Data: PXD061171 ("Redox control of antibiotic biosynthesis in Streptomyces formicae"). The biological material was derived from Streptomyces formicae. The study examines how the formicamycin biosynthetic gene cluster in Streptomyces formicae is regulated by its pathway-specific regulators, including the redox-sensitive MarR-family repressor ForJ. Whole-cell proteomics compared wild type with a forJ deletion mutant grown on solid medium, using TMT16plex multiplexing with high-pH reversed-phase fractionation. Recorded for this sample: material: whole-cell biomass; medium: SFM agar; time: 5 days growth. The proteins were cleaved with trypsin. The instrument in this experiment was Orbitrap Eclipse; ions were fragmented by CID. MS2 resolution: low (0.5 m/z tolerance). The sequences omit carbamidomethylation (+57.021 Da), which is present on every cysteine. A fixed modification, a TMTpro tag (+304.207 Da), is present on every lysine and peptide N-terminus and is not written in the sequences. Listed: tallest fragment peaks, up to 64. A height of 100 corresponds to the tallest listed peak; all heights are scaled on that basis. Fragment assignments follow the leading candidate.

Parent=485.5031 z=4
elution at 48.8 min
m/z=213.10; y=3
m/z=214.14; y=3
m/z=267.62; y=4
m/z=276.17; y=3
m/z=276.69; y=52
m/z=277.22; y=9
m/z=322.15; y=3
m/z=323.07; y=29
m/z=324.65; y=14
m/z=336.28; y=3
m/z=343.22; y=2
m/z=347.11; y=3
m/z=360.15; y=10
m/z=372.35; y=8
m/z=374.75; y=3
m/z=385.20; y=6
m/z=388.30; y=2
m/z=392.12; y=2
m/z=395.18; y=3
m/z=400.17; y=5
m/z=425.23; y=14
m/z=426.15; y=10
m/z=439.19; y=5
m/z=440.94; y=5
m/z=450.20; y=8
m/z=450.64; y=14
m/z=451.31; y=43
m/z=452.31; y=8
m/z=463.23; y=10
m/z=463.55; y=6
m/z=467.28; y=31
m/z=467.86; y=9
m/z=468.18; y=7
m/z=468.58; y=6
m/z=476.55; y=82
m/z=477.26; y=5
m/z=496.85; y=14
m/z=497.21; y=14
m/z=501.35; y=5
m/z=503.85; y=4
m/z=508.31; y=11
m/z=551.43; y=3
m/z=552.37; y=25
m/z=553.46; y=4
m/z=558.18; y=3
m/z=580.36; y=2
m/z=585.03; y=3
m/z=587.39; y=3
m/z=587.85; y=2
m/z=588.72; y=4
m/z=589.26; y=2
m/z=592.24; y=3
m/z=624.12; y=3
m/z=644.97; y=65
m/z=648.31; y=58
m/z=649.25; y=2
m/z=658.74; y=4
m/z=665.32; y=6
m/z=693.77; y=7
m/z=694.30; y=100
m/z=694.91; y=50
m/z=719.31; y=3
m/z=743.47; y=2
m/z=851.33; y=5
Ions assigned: 276.69: y2++; 324.65: b3++; 360.15: b4++; 451.31: y1; 452.31: y1 isotope; 463.23: b6-H2O++; 552.37: y2; 553.46: y2 isotope; 587.39: b8++; 644.97: b9++; 648.31: b3; 649.25: b3 isotope; 694.30: b10++; 719.31: b4
Rank 1: DIDASHDDDVTK
Confidence: very strong, 99%
Mods: only the fixed ones
Chemical formula: C69[13C]14H133N17[15N]4O31
Error: +0.3 ppm
Bond coverage: 6 of 11